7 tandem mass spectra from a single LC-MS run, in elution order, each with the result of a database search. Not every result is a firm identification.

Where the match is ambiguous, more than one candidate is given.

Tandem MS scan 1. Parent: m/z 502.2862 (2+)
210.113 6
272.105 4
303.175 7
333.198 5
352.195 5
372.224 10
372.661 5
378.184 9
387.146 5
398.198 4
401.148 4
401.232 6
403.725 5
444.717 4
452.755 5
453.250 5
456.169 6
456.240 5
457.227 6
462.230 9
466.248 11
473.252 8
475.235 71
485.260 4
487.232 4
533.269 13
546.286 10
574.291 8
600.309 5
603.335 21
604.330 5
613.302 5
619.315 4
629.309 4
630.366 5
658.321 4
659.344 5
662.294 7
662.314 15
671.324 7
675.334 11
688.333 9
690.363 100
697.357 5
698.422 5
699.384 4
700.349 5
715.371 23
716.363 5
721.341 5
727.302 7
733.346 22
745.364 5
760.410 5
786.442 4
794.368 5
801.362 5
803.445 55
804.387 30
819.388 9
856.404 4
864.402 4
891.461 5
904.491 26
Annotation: 378.184: y3 +C(pam)GK, 475.235: y4 +P, 603.335: y5 +K, 690.363: y6 +S, 803.445: y7 +I, 904.491: y8 +T, 452.755: y8++, 401.232: b4, 457.227: y4-H2O, 272.105: internal PC(pam), 487.232: internal SKPC(pam)
Candidate sequences:
1) VTISKPC(pam)GK, firm, 99%
Formula: C43H78N12O13S
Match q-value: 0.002
Termini: one end was not made by the enzyme

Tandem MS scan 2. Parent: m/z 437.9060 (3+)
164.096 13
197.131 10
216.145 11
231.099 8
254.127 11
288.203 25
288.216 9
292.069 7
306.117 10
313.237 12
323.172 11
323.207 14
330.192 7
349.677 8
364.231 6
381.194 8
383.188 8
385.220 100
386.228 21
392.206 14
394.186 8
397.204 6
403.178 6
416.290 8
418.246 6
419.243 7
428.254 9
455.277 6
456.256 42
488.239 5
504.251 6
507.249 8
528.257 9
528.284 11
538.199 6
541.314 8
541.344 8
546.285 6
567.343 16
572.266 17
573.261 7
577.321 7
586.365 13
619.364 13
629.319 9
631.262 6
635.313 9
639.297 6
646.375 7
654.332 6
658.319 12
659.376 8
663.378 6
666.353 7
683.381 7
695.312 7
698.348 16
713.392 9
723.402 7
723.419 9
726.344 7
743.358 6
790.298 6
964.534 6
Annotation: 288.203: y2 +LR, 546.285: y4 +EE, 629.319: y5 +T(-h2o), 743.358: y6 +N, 385.220: b3 +RID, 456.256: b4 +A, 683.381: b6 +LN, 528.284: y4-H2O, 726.344: y6-NH3, 666.353: b6-NH3, 504.251: b9-NH3++
Candidate sequences:
1) RIDALNT(-h2o)EELR, fair, 75%
2) RIDALNTEE(-h2o)LR, speculative, 5%
3) RIDALNTE(-h2o)ELR, speculative, 5%
Localization is not certain.

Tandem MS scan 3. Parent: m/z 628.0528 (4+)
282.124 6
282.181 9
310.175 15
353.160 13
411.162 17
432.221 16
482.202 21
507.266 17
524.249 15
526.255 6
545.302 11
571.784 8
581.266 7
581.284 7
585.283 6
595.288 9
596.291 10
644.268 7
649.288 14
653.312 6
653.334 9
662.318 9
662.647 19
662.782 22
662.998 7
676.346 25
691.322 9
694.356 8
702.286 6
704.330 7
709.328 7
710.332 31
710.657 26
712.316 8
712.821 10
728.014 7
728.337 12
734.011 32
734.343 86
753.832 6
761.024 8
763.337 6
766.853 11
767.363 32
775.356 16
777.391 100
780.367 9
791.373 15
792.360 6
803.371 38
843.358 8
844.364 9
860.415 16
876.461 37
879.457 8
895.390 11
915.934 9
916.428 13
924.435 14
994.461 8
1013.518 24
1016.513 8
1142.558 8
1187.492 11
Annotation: 432.221: y3 +QER, 545.302: y4 +L, 676.346: y5 +M, 777.391: y6 +T, 876.461: y7 +V, 1013.518: y8 +H, 507.266: y8++, 1142.558: y9 +E, 571.784: y9++, 653.312: y10++ +Y, 803.371: y13++ +GQD, 924.435: y15++ +EL, 691.322: y17+++ +SH, 710.332: y18+++ +G, 734.011: y19+++ +A, 310.175: b3 +(pyro)-EVV, 662.318: b7, 791.373: b8 +E, 915.934: y15-NH3++, 282.181: a3, 411.162: internal GSHE, 916.428: y15-NH3++ isotope
Candidate sequences:
1) (pyro)-EVVAGSHELGQDYEHVTMLQER, fair, 70%

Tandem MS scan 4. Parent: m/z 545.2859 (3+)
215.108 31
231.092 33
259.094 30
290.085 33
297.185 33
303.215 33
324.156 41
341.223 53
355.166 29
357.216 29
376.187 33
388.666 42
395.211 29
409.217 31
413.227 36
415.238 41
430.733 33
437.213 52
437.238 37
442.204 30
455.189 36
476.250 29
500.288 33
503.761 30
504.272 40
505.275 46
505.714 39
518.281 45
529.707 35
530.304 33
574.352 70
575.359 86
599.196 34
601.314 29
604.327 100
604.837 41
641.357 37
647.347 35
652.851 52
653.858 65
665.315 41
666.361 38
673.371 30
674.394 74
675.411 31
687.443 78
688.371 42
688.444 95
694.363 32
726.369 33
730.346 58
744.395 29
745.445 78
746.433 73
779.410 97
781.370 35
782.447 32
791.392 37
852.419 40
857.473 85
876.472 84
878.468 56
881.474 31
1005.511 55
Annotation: 430.733: y7++, 504.272: y8++ +F, 604.327: y10++ +SI, 652.851: y11++ +P, 688.371: y12++ +A, 259.094: b2 +EE, 730.346: b13++, 415.238: y3-NH3
Candidate sequences:
1) EEAPSIFLDAETRR, fair, 80%

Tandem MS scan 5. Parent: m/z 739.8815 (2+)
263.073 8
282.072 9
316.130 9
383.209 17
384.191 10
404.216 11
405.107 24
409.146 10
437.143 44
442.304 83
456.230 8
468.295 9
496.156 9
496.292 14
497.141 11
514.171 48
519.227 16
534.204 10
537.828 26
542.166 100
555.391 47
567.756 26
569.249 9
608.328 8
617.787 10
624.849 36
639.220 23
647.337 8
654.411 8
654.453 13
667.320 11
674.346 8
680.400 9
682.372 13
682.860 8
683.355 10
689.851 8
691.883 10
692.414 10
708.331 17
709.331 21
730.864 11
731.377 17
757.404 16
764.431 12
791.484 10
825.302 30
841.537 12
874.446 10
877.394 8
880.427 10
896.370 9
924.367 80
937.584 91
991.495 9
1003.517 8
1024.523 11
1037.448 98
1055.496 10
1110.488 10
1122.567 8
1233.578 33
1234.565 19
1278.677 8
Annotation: 442.304: y4, 555.391: y5 +L, 654.453: y6 +V, 937.584: y8 +PW, 537.828: y9++ +H, 624.849: y10++ +C(pam), 682.372: y11++ +D, 405.107: b3 +DDC(pam), 542.166: b4 +H, 639.220: b5 +P, 825.302: b6 +W, 924.367: b7 +V, 1037.448: b8 +L, 519.227: b8++, 567.756: b9++ +P, 1233.578: b10 +V, 514.171: a4, 896.370: a7, 730.864: precursor-H2O++, 731.377: precursor-NH3++, 383.209: internal PWV, 496.292: internal PWVL, 692.414: internal PWVLPV
Candidate sequences:
1) DDC(pam)HPWVLPVVK, firm, 99%
Formula: C68H103N17O18S
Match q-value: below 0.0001
Termini: one end was not made by the enzyme

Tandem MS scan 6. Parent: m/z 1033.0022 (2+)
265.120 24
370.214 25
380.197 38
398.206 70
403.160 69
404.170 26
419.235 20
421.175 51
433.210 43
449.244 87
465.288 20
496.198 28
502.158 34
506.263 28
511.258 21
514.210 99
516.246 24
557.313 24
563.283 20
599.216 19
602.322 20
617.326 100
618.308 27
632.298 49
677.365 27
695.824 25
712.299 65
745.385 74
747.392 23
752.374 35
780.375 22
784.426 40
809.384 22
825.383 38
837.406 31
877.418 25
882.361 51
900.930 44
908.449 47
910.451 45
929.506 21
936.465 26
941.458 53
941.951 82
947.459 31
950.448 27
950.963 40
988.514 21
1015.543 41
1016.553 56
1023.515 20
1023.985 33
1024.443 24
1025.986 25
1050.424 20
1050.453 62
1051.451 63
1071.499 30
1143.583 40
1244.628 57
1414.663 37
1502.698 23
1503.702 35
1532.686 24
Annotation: 449.244: y4, 506.263: y5 +G, 563.283: y6 +G, 1015.543: y10, 514.210: b4, 882.361: b7 +PPC(pam), 1050.453: b9 +PA, 1502.698: b13, 780.375: b14++ +G, 900.930: b17++ +GPS, 950.448: b18++ +V, 496.198: b4-H2O, 941.458: b18-H2O++, 1023.985: precursor-H2O++, 1051.451: b9 isotope, 1503.702: b13 isotope
Candidate sequences:
1) THTC(pam)PPC(pam)PAPELLGGPSVF, good, 90%
Formula: C92H141N23O27S2
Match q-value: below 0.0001
Termini: one end was not made by the enzyme

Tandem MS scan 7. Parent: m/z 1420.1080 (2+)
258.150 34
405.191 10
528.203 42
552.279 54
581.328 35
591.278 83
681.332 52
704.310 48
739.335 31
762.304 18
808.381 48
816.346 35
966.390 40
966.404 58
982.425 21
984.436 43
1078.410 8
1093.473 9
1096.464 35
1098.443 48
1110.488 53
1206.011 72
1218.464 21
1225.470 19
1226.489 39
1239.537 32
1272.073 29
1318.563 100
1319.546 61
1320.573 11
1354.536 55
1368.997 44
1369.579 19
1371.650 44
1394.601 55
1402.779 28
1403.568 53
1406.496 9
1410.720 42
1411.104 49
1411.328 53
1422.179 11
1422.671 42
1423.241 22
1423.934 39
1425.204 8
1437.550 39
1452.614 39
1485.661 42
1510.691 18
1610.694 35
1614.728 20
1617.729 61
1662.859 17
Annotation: 405.191: y3 +EEK, 808.381: y6 +QQF, 982.425: y7 +C(pam), 1110.488: y8 +Q, 1239.537: y9 +E, 1485.661: y11 +VF, 1206.011: y18++, 1318.563: y20++ +PQ, 591.278: b5, 1096.464: b9, 1225.470: b10 +E, 1452.614: b12 +QV, 258.150: y2-H2O, 1093.473: y8-NH3, 1369.579: y10-NH3, 704.310: b6-H2O, 1411.104: precursor-NH3++
Candidate sequences:
1) TTPQYMENMEQVFEQC(pam)QQFEEK selected as M+1, tentative, 60%
2) TTPQYMEN(deam)MEQVFEQC(pam)QQFEEK, speculative, 25%
3) TTPQYMENMEQ(deam)VFEQC(pam)QQFEEK, speculative, 5%

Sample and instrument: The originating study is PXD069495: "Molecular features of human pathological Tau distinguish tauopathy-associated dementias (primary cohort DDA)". The specimen is from Homo sapiens. Sample conditions: material: cerebral cortex; clinical group: Alzheimer disease; extract: sarkosyl-insoluble fraction. Protease: trypsin. MS used: timsTOF Pro.